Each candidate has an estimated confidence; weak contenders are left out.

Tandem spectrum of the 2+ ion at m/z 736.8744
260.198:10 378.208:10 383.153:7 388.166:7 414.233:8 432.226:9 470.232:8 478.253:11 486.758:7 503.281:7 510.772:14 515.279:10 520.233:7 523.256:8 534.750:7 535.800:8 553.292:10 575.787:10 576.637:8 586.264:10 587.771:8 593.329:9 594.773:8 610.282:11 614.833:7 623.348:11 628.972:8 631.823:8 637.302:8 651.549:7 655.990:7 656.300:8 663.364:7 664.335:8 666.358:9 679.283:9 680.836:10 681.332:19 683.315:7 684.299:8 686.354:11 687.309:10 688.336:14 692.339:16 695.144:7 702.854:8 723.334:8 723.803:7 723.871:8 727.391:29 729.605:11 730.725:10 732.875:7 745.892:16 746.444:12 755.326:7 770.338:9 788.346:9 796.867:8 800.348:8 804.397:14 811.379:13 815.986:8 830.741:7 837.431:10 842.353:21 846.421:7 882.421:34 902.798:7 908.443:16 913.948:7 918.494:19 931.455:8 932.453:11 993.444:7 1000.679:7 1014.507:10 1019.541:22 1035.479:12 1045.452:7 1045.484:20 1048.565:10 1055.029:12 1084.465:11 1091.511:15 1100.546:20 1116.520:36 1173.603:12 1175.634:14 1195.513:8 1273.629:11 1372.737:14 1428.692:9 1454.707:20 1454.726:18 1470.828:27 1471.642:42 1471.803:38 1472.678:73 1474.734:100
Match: LSGVAYAEGFTTEK
P(correct): 0.90
Competing matches: none
Mods: none
Monoisotopic mass: 1471.7195 Da
Mass error: +10.0 ppm
Share of listed intensity explained: 9%
Bonds covered: 5 of 13
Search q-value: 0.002
Precursor neutral mass: 1471.734 Da
Stretches of unproven order: L1-V4, E8-F10, T11-K14
Labelled peaks: y10 = 1116.52 | y8 = 882.42 | y9 = 1045.48 | y7 = 811.38 | y4 = 478.25 | y6-H2O = 664.34

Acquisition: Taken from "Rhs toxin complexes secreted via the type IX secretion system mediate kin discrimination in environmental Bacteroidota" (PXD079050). Material from Chryseobacterium nematophagum was analysed. The protein sample was treated with trypsin for digestion. The instrument was timsTOF HT.